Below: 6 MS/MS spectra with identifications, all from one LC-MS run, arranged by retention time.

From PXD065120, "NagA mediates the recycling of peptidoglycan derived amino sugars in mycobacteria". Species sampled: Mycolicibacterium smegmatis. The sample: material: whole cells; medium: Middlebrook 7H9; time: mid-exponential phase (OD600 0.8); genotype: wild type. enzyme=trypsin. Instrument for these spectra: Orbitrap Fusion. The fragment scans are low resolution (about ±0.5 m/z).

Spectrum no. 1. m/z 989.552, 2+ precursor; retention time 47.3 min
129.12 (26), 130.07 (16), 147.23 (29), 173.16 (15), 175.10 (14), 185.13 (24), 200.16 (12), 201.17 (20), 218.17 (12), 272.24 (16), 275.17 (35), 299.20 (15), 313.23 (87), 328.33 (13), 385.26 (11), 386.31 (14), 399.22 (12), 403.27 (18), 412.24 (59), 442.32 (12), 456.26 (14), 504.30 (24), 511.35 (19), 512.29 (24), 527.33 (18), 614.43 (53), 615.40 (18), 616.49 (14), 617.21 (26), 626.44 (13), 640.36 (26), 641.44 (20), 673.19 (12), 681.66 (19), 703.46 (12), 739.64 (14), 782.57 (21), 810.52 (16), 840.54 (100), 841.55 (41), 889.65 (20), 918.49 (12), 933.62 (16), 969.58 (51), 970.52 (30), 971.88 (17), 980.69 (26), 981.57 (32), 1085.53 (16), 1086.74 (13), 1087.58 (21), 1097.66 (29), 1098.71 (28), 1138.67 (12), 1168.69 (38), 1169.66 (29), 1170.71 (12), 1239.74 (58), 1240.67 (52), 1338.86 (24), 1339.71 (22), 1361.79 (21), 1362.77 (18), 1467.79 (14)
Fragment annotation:
| m/z | ion |
|---|---|
| 175.10 | y1 +R |
| 614.43 | y6 |
| 840.54 | y8 +PE |
| 969.58 | y9 +E |
| 1097.66 | y10 +K |
| 1168.69 | y11 +A |
| 1239.74 | y12 +A |
| 1338.86 | y13 +V |
| 1467.79 | y14 +E |
| 185.13 | b2 +IA |
| 313.23 | b3 +Q |
| 412.24 | b4 +V |
| 511.35 | b5 +V |
| 640.36 | b6 +E |
| 739.64 | b7 +V |
| 810.52 | b8 +A |
| 1138.67 | b11 +AKE |
| 782.57 | a8 |
| 980.69 | parent-H2O^2 |
| 615.40 | y6 M+1 |
| 841.55 | y8 M+1 |
| 970.52 | y9 M+1 |
| 1169.66 | y11 M+1 |
| 1240.67 | y12 M+1 |
| 1339.71 | y13 M+1 |
Best match: IAQVVEVAAKEPEPSAAIR
Estimated probability: 0.99
Chemical formula: C87H148N24O28
Intensity explained: 56%
Bonds covered: 12 of 18
Protein's organism: Mycolicibacterium smegmatis
Order taken from the database: I1-A2, P12-E13, P14-I18

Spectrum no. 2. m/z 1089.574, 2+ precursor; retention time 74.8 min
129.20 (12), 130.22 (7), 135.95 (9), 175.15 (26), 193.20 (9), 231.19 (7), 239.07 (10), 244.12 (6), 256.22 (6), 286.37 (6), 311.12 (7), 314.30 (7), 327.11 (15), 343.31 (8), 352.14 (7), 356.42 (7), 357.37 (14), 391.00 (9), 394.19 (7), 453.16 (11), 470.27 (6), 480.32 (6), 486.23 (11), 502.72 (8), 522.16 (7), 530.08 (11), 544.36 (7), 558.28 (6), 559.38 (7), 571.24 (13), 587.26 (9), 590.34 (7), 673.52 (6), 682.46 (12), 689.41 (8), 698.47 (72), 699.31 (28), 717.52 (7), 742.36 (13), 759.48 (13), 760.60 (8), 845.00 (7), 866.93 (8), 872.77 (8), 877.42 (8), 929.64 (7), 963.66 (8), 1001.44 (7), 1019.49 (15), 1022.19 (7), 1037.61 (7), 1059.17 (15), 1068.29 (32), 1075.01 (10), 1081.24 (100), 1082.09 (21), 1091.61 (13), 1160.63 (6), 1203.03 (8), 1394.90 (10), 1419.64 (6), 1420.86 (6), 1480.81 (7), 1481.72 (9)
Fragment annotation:
| m/z | ion |
|---|---|
| 175.15 | y1 +R |
| 759.48 | y7 |
| 1019.49 | y9 +FL |
| 1480.81 | y14 |
| 256.22 | b2 +RV |
| 357.37 | b3 +T |
| 470.27 | b4 +I |
| 698.47 | b6 +ID |
| 929.64 | b9 +SGS |
| 1419.64 | b13 |
| 587.26 | y5-H2O |
| 742.36 | y7-NH3 |
| 239.07 | b2-NH3 |
| 129.20 | a1 |
| 699.31 | b6 M+1 |
| 760.60 | y7 M+1 |
Best match: RVTIIDSGSTEFLPGSLTER
Estimated probability: 0.90
Chemical formula: C94H156N26O33
Intensity explained: 32%
Bonds covered: 8 of 19
Protein's organism: Mycolicibacterium smegmatis
Order taken from the database: R1-V2, I5-D6, S7-S9, T10-E11, F12-L13, P14-E19

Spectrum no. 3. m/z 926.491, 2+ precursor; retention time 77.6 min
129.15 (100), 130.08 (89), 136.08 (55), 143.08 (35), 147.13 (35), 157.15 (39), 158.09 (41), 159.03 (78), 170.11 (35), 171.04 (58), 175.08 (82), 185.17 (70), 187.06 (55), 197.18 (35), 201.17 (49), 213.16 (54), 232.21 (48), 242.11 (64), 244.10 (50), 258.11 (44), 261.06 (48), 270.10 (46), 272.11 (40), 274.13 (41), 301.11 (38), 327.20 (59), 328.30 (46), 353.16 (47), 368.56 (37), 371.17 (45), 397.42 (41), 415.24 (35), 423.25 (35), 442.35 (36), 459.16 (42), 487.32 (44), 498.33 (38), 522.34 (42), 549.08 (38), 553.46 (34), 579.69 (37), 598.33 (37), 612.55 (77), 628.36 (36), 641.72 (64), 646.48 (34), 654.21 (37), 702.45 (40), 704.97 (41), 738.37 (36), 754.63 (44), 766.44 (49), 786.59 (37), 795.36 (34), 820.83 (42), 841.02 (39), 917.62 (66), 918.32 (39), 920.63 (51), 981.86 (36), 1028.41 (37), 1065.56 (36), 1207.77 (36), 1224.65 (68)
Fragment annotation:
| m/z | ion |
|---|---|
| 147.13 | y1 +K |
| 261.06 | y2 +N |
| 766.44 | y7 |
| 1224.65 | y11 |
| 371.17 | b3 +WPS |
| 628.36 | b6 +SVA |
| 353.16 | b3-H2O |
| 917.62 | parent-H2O^2 |
Best match: WPSSVAPFDVHVVVANK
Estimated probability: 0.90
Chemical formula: C87H130N22O23
Intensity explained: 13%
Bonds covered: 5 of 16
Protein's organism: Mycolicibacterium smegmatis
Order taken from the database: W1-S3, S4-A6, P7-V10, H11-A15

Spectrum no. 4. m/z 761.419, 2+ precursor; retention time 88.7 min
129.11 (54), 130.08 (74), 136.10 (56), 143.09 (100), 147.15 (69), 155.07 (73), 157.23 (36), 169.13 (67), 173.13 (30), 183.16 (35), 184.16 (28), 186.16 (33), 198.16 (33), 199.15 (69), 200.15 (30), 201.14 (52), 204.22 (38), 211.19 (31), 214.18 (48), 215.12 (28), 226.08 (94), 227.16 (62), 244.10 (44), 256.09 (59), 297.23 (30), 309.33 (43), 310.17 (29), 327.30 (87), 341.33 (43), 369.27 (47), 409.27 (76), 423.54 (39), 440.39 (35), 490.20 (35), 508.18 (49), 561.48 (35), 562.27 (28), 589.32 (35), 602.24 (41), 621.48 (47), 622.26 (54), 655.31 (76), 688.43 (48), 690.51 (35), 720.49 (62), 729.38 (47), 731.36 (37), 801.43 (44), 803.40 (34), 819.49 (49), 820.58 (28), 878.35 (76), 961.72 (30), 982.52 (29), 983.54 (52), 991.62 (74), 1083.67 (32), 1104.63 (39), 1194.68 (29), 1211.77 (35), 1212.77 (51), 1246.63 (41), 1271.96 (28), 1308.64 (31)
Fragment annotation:
| m/z | ion |
|---|---|
| 147.15 | y1 +K |
| 409.27 | y3 +FD |
| 508.18 | y4 +V |
| 621.48 | y5 +L |
| 720.49 | y6 +V |
| 819.49 | y7 +V |
| 982.52 | y8 +Y |
| 1083.67 | y9 +T |
| 1211.77 | y11 +GA |
| 1308.64 | y12 +P |
| 690.51 | y13^2 +A |
| 143.09 | b2 +AA |
| 214.18 | b3 +A |
| 129.11 | y1-H2O |
| 1194.68 | y11-NH3 |
| 186.16 | a3 |
| 136.10 | imm. Y |
| 820.58 | y7 M+1 |
Best match: AAAPGATYVVLVFDK
Estimated probability: 0.99
Chemical formula: C72H112N16O20
Intensity explained: 29%
Bonds covered: 11 of 14
Protein's organism: Mycolicibacterium smegmatis
Order taken from the database: G5-A6, F13-D14

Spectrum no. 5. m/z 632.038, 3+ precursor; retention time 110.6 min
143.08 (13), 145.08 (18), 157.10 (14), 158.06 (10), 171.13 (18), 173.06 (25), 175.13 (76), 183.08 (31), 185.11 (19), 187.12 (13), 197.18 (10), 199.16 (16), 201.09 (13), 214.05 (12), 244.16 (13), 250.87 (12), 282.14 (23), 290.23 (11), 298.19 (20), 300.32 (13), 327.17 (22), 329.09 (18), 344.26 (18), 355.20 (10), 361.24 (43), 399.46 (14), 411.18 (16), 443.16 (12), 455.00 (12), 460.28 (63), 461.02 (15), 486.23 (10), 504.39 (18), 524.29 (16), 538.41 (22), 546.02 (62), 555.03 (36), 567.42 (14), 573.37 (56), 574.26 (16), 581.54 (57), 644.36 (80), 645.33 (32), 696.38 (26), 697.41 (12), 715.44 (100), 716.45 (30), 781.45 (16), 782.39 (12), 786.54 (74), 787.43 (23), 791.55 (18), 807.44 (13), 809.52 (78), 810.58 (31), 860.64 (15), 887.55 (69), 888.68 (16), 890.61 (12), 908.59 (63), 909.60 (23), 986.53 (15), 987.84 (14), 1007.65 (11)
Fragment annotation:
| m/z | ion |
|---|---|
| 175.13 | y1 +R |
| 290.23 | y2 +D |
| 361.24 | y3 +A |
| 460.28 | y4 +V |
| 573.37 | y5 +L |
| 644.36 | y6 +A |
| 715.44 | y7 +A |
| 786.54 | y8 +A |
| 887.55 | y9 +T |
| 986.53 | y10 +V |
| 199.16 | b2 +TP |
| 298.19 | b3 +V |
| 524.29 | b5 +LL |
| 696.38 | b7 +DG |
| 809.52 | b8 +L |
| 908.59 | b9 +V |
| 455.00 | b9^2 |
| 1007.65 | b10 +V |
| 504.39 | b10^2 |
| 555.03 | b11^2 +T |
| 860.64 | b18^2 |
| 157.10 | y1-H2O |
| 791.55 | b8-H2O |
| 890.61 | b9-H2O |
| 546.02 | b11-H2O^2 |
| 581.54 | b12-H2O^2 |
| 171.13 | a2 |
| 574.26 | y5 M+1 |
| 645.33 | y6 M+1 |
| 716.45 | y7 M+1 |
| 787.43 | y8 M+1 |
| 810.58 | b8 M+1 |
| 888.68 | y9 M+1 |
| 909.60 | b9 M+1 |
Best match: TPVLLDGLVVTAAALVADR
Estimated probability: 0.99
Chemical formula: C85H148N22O26
Intensity explained: 73%
Bonds covered: 15 of 18
Protein's organism: Mycolicibacterium smegmatis
Order taken from the database: T1-P2, D6-G7

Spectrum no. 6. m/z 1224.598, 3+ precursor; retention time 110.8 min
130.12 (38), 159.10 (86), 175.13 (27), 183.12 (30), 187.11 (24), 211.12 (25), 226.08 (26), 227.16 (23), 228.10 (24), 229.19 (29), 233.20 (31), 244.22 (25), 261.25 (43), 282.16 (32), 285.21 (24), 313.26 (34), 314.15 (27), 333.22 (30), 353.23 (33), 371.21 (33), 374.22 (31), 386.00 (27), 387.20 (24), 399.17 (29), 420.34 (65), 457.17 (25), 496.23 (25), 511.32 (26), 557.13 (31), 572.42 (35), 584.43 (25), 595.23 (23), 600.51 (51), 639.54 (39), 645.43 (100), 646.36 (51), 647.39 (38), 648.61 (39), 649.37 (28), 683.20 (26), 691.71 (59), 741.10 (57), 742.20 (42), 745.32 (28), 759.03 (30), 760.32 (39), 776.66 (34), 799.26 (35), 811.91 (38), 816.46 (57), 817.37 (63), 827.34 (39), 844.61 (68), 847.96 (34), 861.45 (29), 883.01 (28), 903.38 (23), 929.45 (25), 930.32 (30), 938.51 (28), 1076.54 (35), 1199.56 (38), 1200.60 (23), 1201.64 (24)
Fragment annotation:
| m/z | ion |
|---|---|
| 333.22 | y2 +WK |
| 420.34 | y3 +S |
| 645.43 | y5 +PQ |
| 816.46 | y7 +GN |
| 929.45 | y8 +L |
| 1076.54 | y9 +F |
| 261.25 | b2 +M(ox)L |
| 374.22 | b3 +I |
| 1199.56 | b11 |
| 600.51 | b11^2 |
| 741.10 | b14^2 +PLA |
| 776.66 | b15^2 +A |
| 811.91 | b16^2 +A |
| 883.01 | b18^2 +AA |
| 233.20 | a2 |
| 159.10 | imm. W |
| 646.36 | y5 M+1 |
| 1200.60 | b11 M+1 |
Best match: M(ox)LIGSHVDNTDPLAAAAADGADVVQFFLGNPQSWK
Estimated probability: 0.90
Chemical formula: C163H247N43O52S
Intensity explained: 36%
Bonds covered: 13 of 34
Protein's organism: Mycolicibacterium smegmatis
Order taken from the database: M1-L2, G4-D11, P12-A14, D19-F26, G29-N30, P31-Q32, W34-K35